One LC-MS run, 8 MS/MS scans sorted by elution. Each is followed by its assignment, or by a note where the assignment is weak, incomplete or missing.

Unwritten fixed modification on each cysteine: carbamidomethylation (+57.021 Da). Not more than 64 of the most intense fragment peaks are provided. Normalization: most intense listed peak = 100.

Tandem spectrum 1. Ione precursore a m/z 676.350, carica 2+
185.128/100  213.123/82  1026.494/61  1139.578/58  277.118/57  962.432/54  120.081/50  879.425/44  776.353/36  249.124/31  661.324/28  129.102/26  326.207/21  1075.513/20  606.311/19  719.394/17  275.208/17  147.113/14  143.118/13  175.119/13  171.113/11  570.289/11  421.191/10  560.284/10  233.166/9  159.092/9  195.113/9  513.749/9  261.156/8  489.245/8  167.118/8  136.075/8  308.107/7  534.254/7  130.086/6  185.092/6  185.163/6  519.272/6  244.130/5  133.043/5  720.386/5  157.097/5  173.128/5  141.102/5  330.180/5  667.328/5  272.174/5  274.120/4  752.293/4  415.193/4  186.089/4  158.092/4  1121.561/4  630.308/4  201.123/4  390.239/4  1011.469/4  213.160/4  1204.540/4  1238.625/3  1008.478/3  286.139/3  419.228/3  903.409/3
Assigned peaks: y1 +K at 147.113 | y2 +K at 275.208 | y3 +D at 390.239 | y4 +E at 519.272 | y5 +S at 606.311 | y6 +L at 719.394 | y7 +C at 879.425 | y8 +F at 1026.494 | y8²⁺ at 513.749 | y9 +L at 1139.578 | y9²⁺ at 570.289 | b2 +[+42.0106]-AV at 213.123 | b3 +L at 326.207 | y1-H2O at 129.102 | y1-NH3 at 130.086 | y8-H2O at 1008.478 | y9-H2O at 1121.561 | b2-H2O at 195.113 | a2 at 185.128 | int(LS-CO) at 173.128 | int(VL-CO) at 185.163 | int(LS) at 201.123 | int(VL) at 213.160 | int(DK) at 244.130 | int(CL) at 274.120 | int(FC) at 308.107 | int(LFC) at 421.191 | imm(F) at 120.081 | imm(C(cam)) at 133.043
Proposed peptides:
#1 [+42.0106]-AVLFCLSEDKK - 65%

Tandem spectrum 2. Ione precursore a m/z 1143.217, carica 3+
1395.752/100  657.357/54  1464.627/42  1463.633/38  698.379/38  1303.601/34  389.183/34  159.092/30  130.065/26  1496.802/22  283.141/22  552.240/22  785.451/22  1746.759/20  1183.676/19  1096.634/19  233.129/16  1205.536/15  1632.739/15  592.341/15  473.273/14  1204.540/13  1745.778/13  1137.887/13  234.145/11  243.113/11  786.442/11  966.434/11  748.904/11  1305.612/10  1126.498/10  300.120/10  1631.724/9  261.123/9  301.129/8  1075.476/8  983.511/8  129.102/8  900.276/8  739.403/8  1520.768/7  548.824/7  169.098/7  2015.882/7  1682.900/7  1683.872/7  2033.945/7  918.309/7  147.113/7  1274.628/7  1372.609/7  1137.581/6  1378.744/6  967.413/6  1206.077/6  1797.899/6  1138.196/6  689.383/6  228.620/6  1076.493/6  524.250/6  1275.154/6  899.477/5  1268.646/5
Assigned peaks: y1 +K at 147.113 | y2 +S at 234.145 | y5 +PAA at 473.273 | y7 +PS at 657.357 | y8 +K at 785.451 | y11 +PTI at 1096.634 | y11²⁺ at 548.824 | y12 +S at 1183.676 | y12²⁺ at 592.341 | y14 +PD at 1395.752 | y14²⁺ at 698.379 | y15 +T at 1496.802 | y15²⁺ at 748.904 | y16 +W at 1682.900 | b2 +[+42.0106]-AF at 261.123 | b3 +Q at 389.183 | b4 +Y at 552.240 | b9 at 1075.476 | b10 +E at 1204.540 | b11 +V at 1303.601 | b12 +C at 1463.633 | b14 +PA at 1631.724 | b15 +N at 1745.778 | b16²⁺ +W at 966.434 | y1-H2O at 129.102 | y14-NH3 at 1378.744 | y14-H2O²⁺ at 689.383 | b2-H2O at 243.113 | b17-NH3 at 2015.882 | b30-NH3²⁺ at 1632.739 | a2 at 233.129 | a4 at 524.250 | int(PA) at 169.098 | int(PAN) at 283.141 | int(PDS) at 300.120 | int(NW) at 301.129 | imm(W) at 159.092 | b10 iso1 at 1205.536 | b12 iso1 at 1464.627
Proposed peptides:
#1 [+42.0106]-AFQYVETHGEVCPANWTPDSPTIKPSPAASK - 65%

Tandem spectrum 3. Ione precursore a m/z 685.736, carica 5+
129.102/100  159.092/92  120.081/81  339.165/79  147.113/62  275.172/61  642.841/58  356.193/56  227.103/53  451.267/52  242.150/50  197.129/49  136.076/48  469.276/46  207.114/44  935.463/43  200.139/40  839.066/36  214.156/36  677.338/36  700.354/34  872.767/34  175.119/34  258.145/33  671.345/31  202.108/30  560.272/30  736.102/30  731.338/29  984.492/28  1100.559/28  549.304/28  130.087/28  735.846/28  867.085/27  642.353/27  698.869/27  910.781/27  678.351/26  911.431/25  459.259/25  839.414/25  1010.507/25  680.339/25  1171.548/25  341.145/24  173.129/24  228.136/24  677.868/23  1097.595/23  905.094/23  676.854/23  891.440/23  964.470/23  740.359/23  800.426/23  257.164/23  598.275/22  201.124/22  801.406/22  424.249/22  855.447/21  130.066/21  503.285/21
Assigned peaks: y1 +K at 147.113 | y2 +Q at 275.172 | y4 +ID at 503.285 | y9 at 1097.595 | y9²⁺ at 549.304 | b2 +QL at 242.150 | b3 +N at 356.193 | b4 +L at 469.276 | y1-H2O at 129.102 | y1-NH3 at 130.087 | y2-NH3 at 258.145 | b3-NH3 at 339.165 | b4-H2O at 451.267 | b6-NH3 at 678.351 | a2 at 214.156 | int(PEN) at 341.145 | imm(W) at 159.092
Proposed peptides:
#1 QLNLPENTDDWTKEDVNQWLESHKIDQK selected as M+1 - 85%
Cleavages seen: 7 of 27; Organism: Homo sapiens

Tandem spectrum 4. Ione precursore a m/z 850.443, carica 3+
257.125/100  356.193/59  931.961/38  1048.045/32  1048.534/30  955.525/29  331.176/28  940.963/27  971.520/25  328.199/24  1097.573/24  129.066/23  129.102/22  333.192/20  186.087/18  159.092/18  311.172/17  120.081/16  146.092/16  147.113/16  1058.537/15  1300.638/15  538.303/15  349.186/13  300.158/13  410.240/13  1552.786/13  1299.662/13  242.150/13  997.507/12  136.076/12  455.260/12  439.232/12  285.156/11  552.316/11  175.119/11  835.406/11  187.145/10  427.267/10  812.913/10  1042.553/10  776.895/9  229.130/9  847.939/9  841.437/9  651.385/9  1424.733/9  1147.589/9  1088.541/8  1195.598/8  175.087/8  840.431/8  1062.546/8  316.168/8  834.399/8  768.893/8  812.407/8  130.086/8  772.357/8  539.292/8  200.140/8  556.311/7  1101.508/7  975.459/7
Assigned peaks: y1 +K at 147.113 | y2 +W at 333.192 | y8 at 955.525 | y9 +S at 1042.553 | y10 +H[+15.9949] at 1195.598 | y13 +GAT at 1424.733 | y15 +GA at 1552.786 | y15²⁺ at 776.895 | y16²⁺ +A at 812.407 | y17²⁺ +A at 847.939 | y18²⁺ +W at 940.963 | y19²⁺ +I at 997.507 | y20²⁺ +T at 1048.045 | y21²⁺ +V at 1097.573 | b2 +AG at 129.066 | b3 +Q at 257.125 | b4 +V at 356.193 | b5 +V at 455.260 | b6 +T at 556.311 | y1-H2O at 129.102 | y1-NH3 at 130.086 | y2-NH3 at 316.168 | y7-NH3 at 841.437 | y18-H2O²⁺ at 931.961 | b6-H2O at 538.303 | b6-NH3 at 539.292 | b7-H2O at 651.385 | a3 at 229.130 | a4 at 328.199 | a5 at 427.267 | int(GQ) at 186.087 | int(GQV) at 285.156 | imm(W) at 159.092 | y16²⁺ iso1 at 812.913
Proposed peptides:
#1 AGQVVTIWAAGAGATH[+15.9949]SPPTDLVWK - 20%
#2 AGQVVTIWAAGAGATHSP[+15.9949]PTDLVWK - 20%
#3 AGQVVTIWAAGAGATHSPPTDLVW[+15.9949]K - 20%
#4 AGQVVTIWAAGAGATHSPP[+15.9949]TDLVWK - 15%

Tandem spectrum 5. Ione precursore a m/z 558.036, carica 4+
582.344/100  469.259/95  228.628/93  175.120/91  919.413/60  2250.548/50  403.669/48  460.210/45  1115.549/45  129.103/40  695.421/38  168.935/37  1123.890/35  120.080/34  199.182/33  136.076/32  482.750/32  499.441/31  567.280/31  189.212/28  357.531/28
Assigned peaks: y1 +R at 175.120 | y3 +FF at 469.259 | y4 +L at 582.344 | y5 +L at 695.421 | b6²⁺ at 403.669 | b7 +I at 919.413 | b7²⁺ at 460.210 | b9²⁺ +LT at 567.280 | b9-H2O at 1115.549 | imm(F) at 120.080
Proposed peptides:
#1 CHEHIEILTVN[+0.9840]GELLFFR selected as M+1 - 90%
Cleavages seen: 7 of 17; Organism: Homo sapiens

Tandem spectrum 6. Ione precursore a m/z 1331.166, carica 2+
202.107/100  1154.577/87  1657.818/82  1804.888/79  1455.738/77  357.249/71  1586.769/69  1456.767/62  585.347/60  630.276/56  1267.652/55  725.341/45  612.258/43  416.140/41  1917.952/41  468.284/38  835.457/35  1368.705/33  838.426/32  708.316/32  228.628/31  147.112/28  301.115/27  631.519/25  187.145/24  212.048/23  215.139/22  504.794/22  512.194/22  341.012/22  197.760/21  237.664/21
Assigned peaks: y1 +K at 147.112 | y3 +PL at 357.249 | y7 at 835.457 | y10 +GFD at 1154.577 | y11 +L at 1267.652 | y12 +T at 1368.705 | y13 +S at 1455.738 | y14 +M at 1586.769 | y15 +A at 1657.818 | y16 +F at 1804.888 | y17 +L at 1917.952 | b2 +TI at 215.139 | b6 at 630.276 | y4-H2O at 468.284 | b6-H2O at 612.258 | b7-H2O at 725.341 | b8-H2O at 838.426 | a2 at 187.145 | int(NGE) at 301.115 | int(NGED) at 416.140
Proposed peptides:
#1 TINGEDILFAMSTLGFDSYVEPLK selected as M+1 - 99%
Cleavages seen: 13 of 23; Organism: Homo sapiens

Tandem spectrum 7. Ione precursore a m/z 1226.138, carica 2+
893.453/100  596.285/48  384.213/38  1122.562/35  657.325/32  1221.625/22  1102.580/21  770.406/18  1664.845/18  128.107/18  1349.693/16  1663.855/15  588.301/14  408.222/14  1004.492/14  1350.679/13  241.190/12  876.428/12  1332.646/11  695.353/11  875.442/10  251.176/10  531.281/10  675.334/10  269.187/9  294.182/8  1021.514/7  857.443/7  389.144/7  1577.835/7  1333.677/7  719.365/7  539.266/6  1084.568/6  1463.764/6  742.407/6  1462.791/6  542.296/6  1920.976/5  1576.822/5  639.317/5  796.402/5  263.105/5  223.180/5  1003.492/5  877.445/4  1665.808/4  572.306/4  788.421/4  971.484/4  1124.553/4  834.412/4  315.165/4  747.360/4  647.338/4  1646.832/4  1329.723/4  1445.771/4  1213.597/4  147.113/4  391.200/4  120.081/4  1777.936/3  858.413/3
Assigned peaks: y1 +K at 147.113 | y2 +F at 294.182 | y3 +N at 408.222 | y4 +M at 539.266 | y5 +G at 596.285 | y6 +V at 695.353 | y7 +T at 796.402 | y8 +P at 893.453 | y9 +Q at 1021.514 | y10 +T at 1122.562 | y11 +V at 1221.625 | y12 +Q at 1349.693 | y13 +L at 1462.791 | y14 +N at 1576.822 | y15 +S at 1663.855 | y18 +GSL at 1920.976 | b2 +[+42.0106]-LL at 269.187 | b3 +D at 384.213 | b4 +F at 531.281 | b5 +G at 588.301 | b6 +S at 675.334 | b7 +L at 788.421 | b8 +S at 875.442 | b10 +NL at 1102.580 | b12 +QV at 1329.723 | y3-NH3 at 391.200 | y8-NH3 at 876.428 | y9-H2O at 1003.492 | y9-NH3 at 1004.492 | y12-NH3 at 1332.646 | y15-NH3 at 1646.832 | b2-H2O at 251.176 | b6-H2O at 657.325 | b7-H2O at 770.406 | b8-H2O at 857.443 | b9-H2O at 971.484 | b10-H2O at 1084.568 | b11-NH3 at 1213.597 | a1 at 128.107 | a2 at 241.190 | a6 at 647.338 | int(DF) at 263.105 | int(LSN) at 315.165 | imm(F) at 120.081 | y14 iso1 at 1577.835 | y15 iso1 at 1664.845
Proposed peptides:
#1 [+42.0106]-LLDFGSLSNLQVTQPTVGMNFK - 90%
Cleavages seen: 20 of 21; Organism: Homo sapiens

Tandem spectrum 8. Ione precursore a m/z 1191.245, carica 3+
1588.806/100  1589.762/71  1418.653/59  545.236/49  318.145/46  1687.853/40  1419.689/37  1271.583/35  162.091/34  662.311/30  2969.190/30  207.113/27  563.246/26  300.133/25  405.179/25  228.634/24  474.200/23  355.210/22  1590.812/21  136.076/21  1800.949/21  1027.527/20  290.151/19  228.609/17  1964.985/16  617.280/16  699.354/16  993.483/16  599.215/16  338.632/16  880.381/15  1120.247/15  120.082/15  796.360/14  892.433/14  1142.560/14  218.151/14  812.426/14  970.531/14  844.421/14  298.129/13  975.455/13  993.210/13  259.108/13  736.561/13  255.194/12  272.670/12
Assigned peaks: y2 +AK at 218.151 | y3 +H at 355.210 | y6 +CAI at 699.354 | y9 +TNL at 1027.527 | y10 +D at 1142.560 | y11 +E at 1271.583 | y12 +F at 1418.653 | y14 +GL at 1588.806 | y15 +V at 1687.853 | y15²⁺ at 844.421 | y16 +L at 1800.949 | b2 +[+42.0106]-FQ at 318.145 | b3 +S at 405.179 | b5 +SA at 563.246 | b6 +V at 662.311 | b8 +M[+15.9949]A at 880.381 | b9 +L at 993.483 | b2-H2O at 300.133 | b4-H2O at 474.200 | b5-H2O at 545.236 | b9-H2O at 975.455 | a1 at 162.091 | a2 at 290.151 | imm(F) at 120.082 | imm(Y) at 136.076
Proposed peptides:
#1 [+42.0106]-FQSSAVM[+15.9949]ALQEASEAYLVGLFEDTNLCAIHAK - 90%
Cleavages seen: 16 of 31; Organism: Homo sapiens

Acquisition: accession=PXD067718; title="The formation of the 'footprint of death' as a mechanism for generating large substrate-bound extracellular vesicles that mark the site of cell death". Material from Homo sapiens was analysed. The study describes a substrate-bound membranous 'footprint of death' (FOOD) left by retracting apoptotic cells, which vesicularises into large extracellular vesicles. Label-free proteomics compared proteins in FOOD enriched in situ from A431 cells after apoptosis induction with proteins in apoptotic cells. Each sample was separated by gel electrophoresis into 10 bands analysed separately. A431 cells treated with ABT-737 plus S63845; FOOD enriched in situ by PBS washes and trypsin/EDTA, lysed; SDS-PAGE, 10 bands per lane, in-gel trypsin digestion; nano-LC C18, Orbitrap Eclipse, positive DDA, HCD. The sample: strain: A431; treatment: BH3-mimetic cocktail (ABT-737 plus S63845); dose: 2.5 µM ABT-737, 0.5 µM S63845. Proteolysis: trypsin. Mass spectrometer Orbitrap Eclipse, fragmentation HCD.